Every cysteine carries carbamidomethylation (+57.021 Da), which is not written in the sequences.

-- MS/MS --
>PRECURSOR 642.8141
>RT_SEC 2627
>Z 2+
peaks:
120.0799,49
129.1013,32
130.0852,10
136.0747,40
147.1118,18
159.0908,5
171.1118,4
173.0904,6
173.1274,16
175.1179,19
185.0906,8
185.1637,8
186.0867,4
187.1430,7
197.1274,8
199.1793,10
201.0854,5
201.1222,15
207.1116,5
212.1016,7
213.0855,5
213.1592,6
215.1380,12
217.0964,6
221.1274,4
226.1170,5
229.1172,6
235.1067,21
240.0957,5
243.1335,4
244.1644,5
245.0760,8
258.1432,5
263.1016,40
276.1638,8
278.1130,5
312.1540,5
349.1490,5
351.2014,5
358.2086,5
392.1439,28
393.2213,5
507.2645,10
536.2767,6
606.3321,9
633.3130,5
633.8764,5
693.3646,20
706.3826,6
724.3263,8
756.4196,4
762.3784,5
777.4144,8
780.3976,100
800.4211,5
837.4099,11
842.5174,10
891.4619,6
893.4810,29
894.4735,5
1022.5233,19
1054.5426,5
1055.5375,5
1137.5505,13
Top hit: FDEISSVNFAR
Est. probability: 99%
Chemical formula: C57H85N15O19
Calculated mass: 1283.6146 Da
Mass error: -0.8 ppm
Intensity explained: 54%
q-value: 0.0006
Precursor neutral mass: 1283.614 Da
Fragment annotation:
120.0799: immonium F
173.1274: IS-CO internal
175.1179: y1
201.1222: IS internal
215.1380: EI-CO internal
235.1067: a2
243.1335: EI internal
245.0760: DE internal
263.1016: b2
392.1439: b3
393.2213: y3
507.2645: y4
606.3321: y5
693.3646: y6
780.3976: y7
893.4810: y8
1022.5233: y9
1137.5505: y10

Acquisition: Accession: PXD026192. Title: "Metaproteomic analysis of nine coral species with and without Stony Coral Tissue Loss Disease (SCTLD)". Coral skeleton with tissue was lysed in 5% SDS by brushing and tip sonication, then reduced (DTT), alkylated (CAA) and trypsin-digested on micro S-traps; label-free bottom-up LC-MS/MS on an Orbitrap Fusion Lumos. Conditions of this sample: organism: Dichocoenia stokesii; material: coral nubbin (tissue with skeleton). For digestion, trypsin was used. Spectrometer: Orbitrap Fusion Lumos.